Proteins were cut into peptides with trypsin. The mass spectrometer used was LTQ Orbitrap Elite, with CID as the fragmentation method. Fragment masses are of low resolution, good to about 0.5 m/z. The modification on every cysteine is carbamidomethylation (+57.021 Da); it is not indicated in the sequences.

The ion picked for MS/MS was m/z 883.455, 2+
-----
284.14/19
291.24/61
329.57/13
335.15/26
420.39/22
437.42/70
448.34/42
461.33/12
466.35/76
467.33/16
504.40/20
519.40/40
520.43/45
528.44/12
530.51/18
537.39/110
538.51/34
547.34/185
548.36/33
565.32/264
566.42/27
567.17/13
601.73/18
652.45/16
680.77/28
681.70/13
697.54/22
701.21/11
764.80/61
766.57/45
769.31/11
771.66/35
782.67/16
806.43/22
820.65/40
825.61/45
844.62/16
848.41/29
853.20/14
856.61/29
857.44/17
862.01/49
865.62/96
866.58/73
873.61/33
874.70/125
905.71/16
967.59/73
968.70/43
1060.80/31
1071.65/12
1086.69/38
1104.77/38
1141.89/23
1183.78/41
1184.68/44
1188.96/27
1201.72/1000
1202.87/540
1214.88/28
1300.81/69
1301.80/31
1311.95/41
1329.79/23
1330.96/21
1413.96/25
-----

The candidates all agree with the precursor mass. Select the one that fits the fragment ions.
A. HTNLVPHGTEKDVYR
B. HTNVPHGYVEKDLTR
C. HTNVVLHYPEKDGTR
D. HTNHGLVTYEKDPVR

A, i.e. HTNLVPHGTEKDVYR.

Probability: 99%
Identified fragments: 437.42 (y_3+); 448.34 (b_4-H2O+); 466.35 (b_4+); 467.33 (b_4+ isotope); 537.39 (a_5+); 547.34 (b_5-H2O+); 565.32 (b_5+); 566.42 (b_5+ isotope); 856.61 (b_8+); 857.44 (b_8+ isotope); 874.70 (precursor-H2O++); 967.59 (y_8+); 968.70 (y_8+ isotope); 1104.77 (y_9+); 1183.78 (y_10-H2O+); 1184.68 (y_10-NH3+); 1201.72 (y_10+); 1202.87 (y_10+ isotope); 1214.88 (b_11+); 1300.81 (y_11+); 1329.79 (b_12+); 1330.96 (b_12+ isotope); 1413.96 (y_12+)